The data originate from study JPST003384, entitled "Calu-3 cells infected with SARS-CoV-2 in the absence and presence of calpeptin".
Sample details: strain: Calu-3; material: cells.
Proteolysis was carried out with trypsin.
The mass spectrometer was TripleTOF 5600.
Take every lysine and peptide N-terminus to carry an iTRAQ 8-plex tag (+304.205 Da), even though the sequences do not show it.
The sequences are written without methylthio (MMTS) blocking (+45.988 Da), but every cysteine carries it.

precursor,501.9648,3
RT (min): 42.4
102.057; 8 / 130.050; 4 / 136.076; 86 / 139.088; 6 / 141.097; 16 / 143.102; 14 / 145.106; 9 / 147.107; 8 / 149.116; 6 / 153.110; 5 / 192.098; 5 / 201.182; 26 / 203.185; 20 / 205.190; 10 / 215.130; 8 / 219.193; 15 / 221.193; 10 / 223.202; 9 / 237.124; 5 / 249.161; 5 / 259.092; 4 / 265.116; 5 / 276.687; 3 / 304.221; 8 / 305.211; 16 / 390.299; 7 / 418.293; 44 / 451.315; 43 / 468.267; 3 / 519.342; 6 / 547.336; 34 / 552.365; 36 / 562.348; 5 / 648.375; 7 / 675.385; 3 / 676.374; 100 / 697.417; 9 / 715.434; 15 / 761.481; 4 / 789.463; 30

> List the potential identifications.
LEELYTK
Posterior probability: 0.99

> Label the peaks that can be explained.
136.08 = Y immonium, 237.12 = internal-YT-CO, 259.09 = internal-EE, 265.12 = internal-YT, 276.69 = y2++, 305.21 = whole tag, 390.30 = a1, 418.29 = b1, 451.32 = y1, 519.34 = a2, 547.34 = b2, 552.37 = y2, 648.38 = a3, 676.37 = b3, 697.42 = y3-H2O, 715.43 = y3, 789.46 = b4